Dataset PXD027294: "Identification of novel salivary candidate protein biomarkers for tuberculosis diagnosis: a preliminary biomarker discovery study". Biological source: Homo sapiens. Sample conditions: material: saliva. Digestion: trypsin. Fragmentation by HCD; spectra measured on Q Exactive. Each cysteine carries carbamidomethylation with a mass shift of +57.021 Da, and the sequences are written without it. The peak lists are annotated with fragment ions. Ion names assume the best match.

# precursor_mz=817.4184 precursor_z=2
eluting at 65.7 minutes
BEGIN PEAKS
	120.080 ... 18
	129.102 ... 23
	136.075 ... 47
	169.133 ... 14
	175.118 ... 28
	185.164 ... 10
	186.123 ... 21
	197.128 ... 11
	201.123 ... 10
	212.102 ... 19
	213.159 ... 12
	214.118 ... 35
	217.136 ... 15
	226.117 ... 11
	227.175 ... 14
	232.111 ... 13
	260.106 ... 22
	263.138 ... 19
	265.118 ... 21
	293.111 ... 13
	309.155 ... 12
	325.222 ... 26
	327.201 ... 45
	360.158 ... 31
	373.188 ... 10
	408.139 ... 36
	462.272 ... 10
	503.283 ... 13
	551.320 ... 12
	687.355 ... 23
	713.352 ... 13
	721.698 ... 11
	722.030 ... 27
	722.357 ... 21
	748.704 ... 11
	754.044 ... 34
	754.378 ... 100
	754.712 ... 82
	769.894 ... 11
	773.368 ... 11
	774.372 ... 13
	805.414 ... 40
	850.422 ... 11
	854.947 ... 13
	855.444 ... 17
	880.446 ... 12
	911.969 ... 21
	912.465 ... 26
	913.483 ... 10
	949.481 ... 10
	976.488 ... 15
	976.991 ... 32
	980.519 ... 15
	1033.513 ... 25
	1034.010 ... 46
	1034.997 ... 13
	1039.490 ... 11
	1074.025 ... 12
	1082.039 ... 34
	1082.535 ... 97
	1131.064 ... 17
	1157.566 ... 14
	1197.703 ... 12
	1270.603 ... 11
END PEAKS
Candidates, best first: no peptide assigned
Neutral mass: 1632.822 Da